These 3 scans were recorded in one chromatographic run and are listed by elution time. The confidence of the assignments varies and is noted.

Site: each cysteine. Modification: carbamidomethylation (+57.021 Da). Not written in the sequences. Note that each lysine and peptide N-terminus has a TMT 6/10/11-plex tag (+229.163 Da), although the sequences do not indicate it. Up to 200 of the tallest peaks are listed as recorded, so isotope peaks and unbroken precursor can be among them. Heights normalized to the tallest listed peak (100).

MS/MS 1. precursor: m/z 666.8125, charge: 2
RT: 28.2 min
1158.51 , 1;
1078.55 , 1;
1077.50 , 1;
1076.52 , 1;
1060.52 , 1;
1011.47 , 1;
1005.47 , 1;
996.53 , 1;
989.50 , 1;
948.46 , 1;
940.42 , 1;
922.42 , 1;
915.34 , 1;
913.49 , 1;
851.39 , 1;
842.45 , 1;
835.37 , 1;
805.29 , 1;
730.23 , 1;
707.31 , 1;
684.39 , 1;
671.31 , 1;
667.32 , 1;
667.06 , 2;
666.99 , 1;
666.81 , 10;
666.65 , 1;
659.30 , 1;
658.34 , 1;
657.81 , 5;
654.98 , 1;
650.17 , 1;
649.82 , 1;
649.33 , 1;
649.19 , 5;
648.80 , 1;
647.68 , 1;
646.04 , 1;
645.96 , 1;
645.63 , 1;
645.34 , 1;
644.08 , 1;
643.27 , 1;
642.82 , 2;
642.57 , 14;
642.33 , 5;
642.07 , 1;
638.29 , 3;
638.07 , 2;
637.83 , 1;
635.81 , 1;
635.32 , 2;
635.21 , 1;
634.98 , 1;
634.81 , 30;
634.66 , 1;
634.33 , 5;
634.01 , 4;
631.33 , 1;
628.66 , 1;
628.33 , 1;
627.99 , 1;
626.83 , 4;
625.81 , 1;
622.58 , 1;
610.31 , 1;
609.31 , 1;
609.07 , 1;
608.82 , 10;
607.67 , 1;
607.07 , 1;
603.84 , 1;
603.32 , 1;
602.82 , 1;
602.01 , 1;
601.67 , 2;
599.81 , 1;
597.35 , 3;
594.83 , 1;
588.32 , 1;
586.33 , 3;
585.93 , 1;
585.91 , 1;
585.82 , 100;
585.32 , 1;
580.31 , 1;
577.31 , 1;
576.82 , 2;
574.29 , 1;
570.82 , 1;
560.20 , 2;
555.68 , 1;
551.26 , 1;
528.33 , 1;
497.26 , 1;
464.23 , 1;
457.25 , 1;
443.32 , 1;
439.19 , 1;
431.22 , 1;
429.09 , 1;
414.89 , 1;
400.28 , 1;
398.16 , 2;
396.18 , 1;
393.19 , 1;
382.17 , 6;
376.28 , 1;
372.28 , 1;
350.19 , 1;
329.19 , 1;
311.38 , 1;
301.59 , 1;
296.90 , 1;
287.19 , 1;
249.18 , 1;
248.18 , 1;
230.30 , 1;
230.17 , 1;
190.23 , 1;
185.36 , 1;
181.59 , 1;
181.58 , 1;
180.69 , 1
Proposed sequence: GLQS(ph)SSAAM(ox)R (0.55)
Labelled peaks: 230.17 (whole tag) | 287.19 (b1) | 329.19 (y3-CH4SO) | 372.28 (a2) | 393.19 (y3) | 400.28 (b2) | 464.23 (y4) | 528.33 (b3) | 551.26 (y5) | 574.29 (y6-CH4SO) | 597.35 (b4-H3PO4) | 634.81 (p-CH4SO++) | 635.32 (p-CH4SO++ 13C) | 635.81 (p-CH4SO++ 13C2) | 638.29 (y6) | 657.81 (p-H2O++) | 666.81 (p++) | 667.32 (p++ 13C) | 684.39 (b5-H3PO4) | 707.31 (y7-H3PO4) | 805.29 (y7) | 835.37 (y8-H3PO4) | 842.45 (b7-H3PO4) | 851.39 (b6-H2O) | 913.49 (b8-H3PO4) | 915.34 (y8-H2O) | 922.42 (b7-H2O) | 940.42 (b7) | 948.46 (y9-H3PO4) | 1011.47 (b8) | 1060.52 (b9-H3PO4) | 1158.51 (b9)

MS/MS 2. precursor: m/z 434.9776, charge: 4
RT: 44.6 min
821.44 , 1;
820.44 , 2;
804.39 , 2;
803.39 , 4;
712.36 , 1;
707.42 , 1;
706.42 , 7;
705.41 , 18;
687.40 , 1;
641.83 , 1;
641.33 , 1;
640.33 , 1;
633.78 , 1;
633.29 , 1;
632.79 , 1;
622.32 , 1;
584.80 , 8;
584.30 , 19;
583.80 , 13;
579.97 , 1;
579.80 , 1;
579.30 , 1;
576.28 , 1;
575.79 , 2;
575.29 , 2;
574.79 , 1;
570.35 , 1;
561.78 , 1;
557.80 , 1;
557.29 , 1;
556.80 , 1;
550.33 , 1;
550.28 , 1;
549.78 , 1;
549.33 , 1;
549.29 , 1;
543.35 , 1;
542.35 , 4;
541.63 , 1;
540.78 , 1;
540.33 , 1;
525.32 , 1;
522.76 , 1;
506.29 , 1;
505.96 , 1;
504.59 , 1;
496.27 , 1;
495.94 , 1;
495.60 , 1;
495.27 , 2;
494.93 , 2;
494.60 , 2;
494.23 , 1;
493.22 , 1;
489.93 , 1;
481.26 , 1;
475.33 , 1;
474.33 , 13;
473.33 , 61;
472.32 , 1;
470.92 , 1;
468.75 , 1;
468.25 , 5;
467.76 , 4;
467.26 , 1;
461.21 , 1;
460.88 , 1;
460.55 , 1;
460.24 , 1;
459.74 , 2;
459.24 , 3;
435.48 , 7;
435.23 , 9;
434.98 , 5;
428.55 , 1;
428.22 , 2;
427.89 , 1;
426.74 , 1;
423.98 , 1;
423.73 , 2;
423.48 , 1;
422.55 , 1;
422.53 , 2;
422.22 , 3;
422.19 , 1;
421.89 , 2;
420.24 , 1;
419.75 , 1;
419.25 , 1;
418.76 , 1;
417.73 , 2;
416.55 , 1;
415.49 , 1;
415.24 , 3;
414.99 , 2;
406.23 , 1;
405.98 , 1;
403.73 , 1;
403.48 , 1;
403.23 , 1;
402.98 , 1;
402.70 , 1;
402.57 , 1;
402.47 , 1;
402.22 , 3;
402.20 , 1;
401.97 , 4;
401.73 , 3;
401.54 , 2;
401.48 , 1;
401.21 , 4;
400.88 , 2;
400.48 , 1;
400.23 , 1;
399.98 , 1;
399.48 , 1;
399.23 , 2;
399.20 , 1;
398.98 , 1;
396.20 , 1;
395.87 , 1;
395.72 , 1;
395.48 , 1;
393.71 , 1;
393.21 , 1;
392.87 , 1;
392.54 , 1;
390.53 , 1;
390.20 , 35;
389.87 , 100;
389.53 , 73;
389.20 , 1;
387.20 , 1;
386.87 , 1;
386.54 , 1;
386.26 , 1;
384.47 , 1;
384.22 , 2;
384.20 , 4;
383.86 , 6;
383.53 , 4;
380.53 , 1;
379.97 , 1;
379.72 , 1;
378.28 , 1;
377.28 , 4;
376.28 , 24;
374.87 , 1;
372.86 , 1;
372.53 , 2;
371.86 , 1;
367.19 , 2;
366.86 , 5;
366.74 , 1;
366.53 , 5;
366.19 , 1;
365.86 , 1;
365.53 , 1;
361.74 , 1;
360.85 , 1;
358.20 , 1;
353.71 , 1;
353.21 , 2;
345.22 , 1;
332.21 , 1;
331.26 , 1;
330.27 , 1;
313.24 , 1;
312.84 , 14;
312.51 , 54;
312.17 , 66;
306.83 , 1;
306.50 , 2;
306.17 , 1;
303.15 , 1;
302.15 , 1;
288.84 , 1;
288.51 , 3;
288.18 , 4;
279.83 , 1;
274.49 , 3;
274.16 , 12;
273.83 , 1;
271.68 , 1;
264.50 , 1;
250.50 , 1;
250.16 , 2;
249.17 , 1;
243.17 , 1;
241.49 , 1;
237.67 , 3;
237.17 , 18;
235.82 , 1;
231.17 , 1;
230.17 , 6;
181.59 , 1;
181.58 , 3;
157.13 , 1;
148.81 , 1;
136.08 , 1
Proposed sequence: RYRNDYS(ph)PK (0.99)
Calculated mass: 1735.8813 Da
Share of listed intensity explained: 47%
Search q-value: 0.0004
Stretches of unproven order: R1-R3
Labelled peaks: 136.08 (imm. Y) | 230.17 (whole tag) | 231.17 (whole tag 13C) | 235.82 (b3+++) | 237.17 (y2++) | 237.67 (y2++ 13C) | 271.68 (y3-H3PO4++) | 273.83 (b4+++) | 312.17 (b5+++) | 312.51 (b5+++ 13C) | 312.84 (b5+++ 13C2) | 353.21 (y4-H3PO4++) | 353.71 (y4-H3PO4++ 13C) | 366.53 (b6+++) | 366.86 (b6+++ 13C) | 367.19 (b6+++ 13C2) | 376.28 (y1) | 377.28 (y1 13C) | 378.28 (y1 13C2) | 401.73 (b4-NH3++) | 402.20 (y4++) | 422.19 (b7+++) | 434.98 (p++++) | 435.23 (p++++ 13C) | 435.48 (p++++ 13C2) | 459.24 (b5-NH3++) | 459.74 (b5-NH3++ 13C) | 467.76 (b5++) | 473.33 (y2) | 474.33 (y2 13C) | 475.33 (y2 13C2) | 542.35 (y3-H3PO4) | 543.35 (y3-H3PO4 13C) | 549.29 (b6++) | 583.80 (b7-H3PO4++) | 622.32 (y3-H2O) | 632.79 (b7++) | 640.33 (y3) | 641.33 (y3 13C) | 705.41 (y4-H3PO4) | 706.42 (y4-H3PO4 13C) | 707.42 (y4-H3PO4 13C2) | 803.39 (y4) | 804.39 (y4 13C) | 820.44 (y5-H3PO4) | 821.44 (y5-H3PO4 13C)

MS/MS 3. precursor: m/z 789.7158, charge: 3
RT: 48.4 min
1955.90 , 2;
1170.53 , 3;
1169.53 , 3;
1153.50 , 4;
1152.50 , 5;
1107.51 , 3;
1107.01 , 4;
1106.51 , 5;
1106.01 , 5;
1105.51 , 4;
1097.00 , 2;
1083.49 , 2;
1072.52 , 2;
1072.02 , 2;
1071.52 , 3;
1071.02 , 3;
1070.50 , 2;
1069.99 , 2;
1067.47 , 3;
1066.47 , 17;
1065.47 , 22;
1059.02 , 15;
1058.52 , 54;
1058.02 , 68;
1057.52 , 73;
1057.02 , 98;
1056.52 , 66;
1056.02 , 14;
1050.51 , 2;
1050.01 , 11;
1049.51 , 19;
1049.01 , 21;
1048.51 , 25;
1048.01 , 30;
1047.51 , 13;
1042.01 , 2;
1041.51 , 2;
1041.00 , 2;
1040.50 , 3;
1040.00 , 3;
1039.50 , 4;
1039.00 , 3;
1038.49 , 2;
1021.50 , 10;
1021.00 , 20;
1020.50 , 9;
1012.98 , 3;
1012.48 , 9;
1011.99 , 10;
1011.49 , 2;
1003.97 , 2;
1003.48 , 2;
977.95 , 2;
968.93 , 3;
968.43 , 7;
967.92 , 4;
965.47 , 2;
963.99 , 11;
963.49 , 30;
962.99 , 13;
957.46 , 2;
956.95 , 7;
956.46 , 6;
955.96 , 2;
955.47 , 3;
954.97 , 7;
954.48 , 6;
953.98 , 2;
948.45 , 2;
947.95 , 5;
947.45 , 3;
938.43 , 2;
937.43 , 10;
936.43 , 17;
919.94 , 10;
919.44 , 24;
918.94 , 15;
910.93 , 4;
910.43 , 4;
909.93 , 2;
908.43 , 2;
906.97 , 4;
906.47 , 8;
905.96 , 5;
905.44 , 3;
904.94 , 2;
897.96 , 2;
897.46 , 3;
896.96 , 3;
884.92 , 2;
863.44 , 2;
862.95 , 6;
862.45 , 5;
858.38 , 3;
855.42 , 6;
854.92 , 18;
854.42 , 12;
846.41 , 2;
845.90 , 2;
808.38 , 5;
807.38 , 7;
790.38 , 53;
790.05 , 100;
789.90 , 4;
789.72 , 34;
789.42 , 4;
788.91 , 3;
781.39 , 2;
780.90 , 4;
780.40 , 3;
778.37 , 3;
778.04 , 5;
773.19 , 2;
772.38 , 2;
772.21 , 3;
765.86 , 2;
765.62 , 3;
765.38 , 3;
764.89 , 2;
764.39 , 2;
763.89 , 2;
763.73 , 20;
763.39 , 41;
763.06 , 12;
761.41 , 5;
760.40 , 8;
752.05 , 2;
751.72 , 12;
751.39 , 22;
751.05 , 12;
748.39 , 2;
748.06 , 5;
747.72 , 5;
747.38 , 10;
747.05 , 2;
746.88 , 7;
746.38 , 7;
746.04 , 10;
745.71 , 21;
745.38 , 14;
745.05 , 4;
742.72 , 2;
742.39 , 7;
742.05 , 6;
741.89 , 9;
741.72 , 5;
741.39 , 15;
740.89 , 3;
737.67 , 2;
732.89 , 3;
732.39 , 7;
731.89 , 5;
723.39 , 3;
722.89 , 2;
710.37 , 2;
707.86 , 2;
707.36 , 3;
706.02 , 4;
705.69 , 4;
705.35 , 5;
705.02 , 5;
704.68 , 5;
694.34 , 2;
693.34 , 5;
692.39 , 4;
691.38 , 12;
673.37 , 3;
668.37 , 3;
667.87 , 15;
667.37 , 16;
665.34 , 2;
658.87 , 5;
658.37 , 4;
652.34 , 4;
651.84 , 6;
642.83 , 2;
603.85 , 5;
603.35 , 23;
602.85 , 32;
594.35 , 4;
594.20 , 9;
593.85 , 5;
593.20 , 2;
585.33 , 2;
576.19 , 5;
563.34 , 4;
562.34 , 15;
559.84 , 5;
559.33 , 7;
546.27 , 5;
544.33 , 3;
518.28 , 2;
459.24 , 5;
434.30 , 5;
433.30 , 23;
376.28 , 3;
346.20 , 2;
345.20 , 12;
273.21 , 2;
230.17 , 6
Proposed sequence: DNSFNEESKS(ph)EEGK (0.99)
Calculated mass: 2366.1248 Da
Share of listed intensity explained: 30%
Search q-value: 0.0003
Stretches of unproven order: none
Labelled peaks: 230.17 (whole tag) | 345.20 (b1) | 346.20 (b1 13C) | 376.28 (y1) | 433.30 (y2) | 434.30 (y2 13C) | 459.24 (b2) | 518.28 (a3) | 544.33 (y3-H2O) | 546.27 (b3) | 559.33 (y6-H3PO4++) | 559.84 (y6-H3PO4++ 13C) | 562.34 (y3) | 563.34 (y3 13C) | 602.85 (y7-H3PO4++) | 603.35 (y7-H3PO4++ 13C) | 603.85 (y7-H3PO4++ 13C2) | 642.83 (y7-H2O++) | 651.84 (y7++) | 652.34 (y7++ 13C) | 665.34 (a4) | 667.37 (y8-H3PO4++) | 667.87 (y8-H3PO4++ 13C) | 668.37 (y8-H3PO4++ 13C2) | 673.37 (y4-H2O) | 691.38 (y4) | 692.39 (y4 13C) | 693.34 (b4) | 694.34 (b4 13C) | 707.36 (y8-H2O++) | 707.86 (y8-H2O++ 13C) | 731.89 (y9-H3PO4++) | 732.39 (y9-H3PO4++ 13C) | 760.40 (y5-H3PO4) | 761.41 (y5-H3PO4 13C) | 789.72 (p+++) | 807.38 (b5) | 808.38 (b5 13C) | 854.42 (b11-H3PO4++) | 854.92 (b11-H3PO4++ 13C) | 855.42 (b11-H3PO4++ 13C2) | 858.38 (y5) | 862.45 (y11-H3PO4++) | 862.95 (y11-H3PO4++ 13C) | 863.44 (y11-H3PO4++ 13C2) | 905.96 (y12-H3PO4++) | 906.47 (y12-H3PO4++ 13C) | 906.97 (y12-H3PO4++ 13C2) | 908.43 (a6) | 918.94 (b12-H3PO4++) | 919.44 (b12-H3PO4++ 13C) | 919.94 (b12-H3PO4++ 13C2) | 936.43 (b6) | 937.43 (b6 13C) | 938.43 (b6 13C2) | 947.45 (b13-H3PO4++) | 947.95 (b13-H3PO4++ 13C) | 948.45 (b13-H3PO4++ 13C2) | 962.99 (y13-H3PO4++) | 967.92 (b12++) | 968.43 (b12++ 13C) | 968.93 (b12++ 13C2) | 1065.47 (b7) | 1066.47 (b7 13C) | 1067.47 (b7 13C2) | 1152.50 (b8) | 1153.50 (b8 13C)

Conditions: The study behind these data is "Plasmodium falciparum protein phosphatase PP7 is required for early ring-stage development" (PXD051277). Sample origin: Plasmodium falciparum 3D7. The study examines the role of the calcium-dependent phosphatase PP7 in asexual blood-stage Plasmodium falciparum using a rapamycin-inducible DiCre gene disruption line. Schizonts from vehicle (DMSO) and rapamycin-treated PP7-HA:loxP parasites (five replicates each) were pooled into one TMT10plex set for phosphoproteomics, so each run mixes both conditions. Digestion protease: trypsin. Instrument: Orbitrap Eclipse; fragmentation: CID.